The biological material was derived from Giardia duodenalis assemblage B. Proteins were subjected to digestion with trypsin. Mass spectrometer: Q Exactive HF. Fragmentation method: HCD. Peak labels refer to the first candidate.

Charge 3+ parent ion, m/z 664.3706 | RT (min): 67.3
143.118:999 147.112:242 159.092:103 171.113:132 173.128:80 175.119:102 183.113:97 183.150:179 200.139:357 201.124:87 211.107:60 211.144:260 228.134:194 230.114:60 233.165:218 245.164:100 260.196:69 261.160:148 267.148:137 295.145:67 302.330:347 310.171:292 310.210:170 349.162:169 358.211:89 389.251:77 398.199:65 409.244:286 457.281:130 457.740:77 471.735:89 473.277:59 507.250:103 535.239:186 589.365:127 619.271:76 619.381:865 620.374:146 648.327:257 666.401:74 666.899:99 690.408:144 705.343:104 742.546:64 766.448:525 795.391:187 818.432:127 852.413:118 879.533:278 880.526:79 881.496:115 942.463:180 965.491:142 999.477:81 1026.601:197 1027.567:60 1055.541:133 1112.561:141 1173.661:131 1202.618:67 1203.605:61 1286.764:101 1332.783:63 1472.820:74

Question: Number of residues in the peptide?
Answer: It has 16 residues.

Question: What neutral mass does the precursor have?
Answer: The expression (m/z − 1.00728) × 3 evaluates to 1990.090 Da.

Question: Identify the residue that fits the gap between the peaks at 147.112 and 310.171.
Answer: The residue matching the gap of 163.059 is tyrosine (Y), residue mass 163.063.

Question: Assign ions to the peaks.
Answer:
m/z 143.118: a2
m/z 619.381: y5
m/z 766.448: y6
m/z 310.171: y2
m/z 409.244: y3
m/z 879.533: y7
m/z 211.144: int IP
m/z 648.327: int PNHWL
m/z 147.112: y1
m/z 233.165: int LF-CO
m/z 1026.601: y8
m/z 795.391: int PNHWLF
m/z 535.239: int PNHW
m/z 183.150: int IP-CO
m/z 310.210: int PIV
m/z 349.162: int PNH
m/z 261.160: int LF
m/z 965.491: b8
m/z 1112.561: b9
m/z 267.148: int FF-CO
m/z 171.113: b2
m/z 1173.661: y9
m/z 457.281: int FPIV
m/z 818.432: b7
m/z 705.343: b6
m/z 159.092: imm. W
m/z 1286.764: y10
m/z 358.211: int LFP
m/z 1472.820: y11
m/z 295.145: int FF
m/z 473.277: int PIVY

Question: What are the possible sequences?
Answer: GIPNHWLFFLFPIVYK (0.99)

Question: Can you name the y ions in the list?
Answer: y1, y2, y3, y5, y6, y7, y8, y9, y10 and y11.

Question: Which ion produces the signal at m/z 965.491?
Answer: mz=965.491; ion=b8; description=the first 8 residues (GIPNHWLF), charge 1+

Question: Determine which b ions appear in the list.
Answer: b2, b6, b7, b8 and b9.

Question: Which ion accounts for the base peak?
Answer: Peak at m/z 143.118, assigned a2: the first 2 residues (GI), charge 1+, minus CO.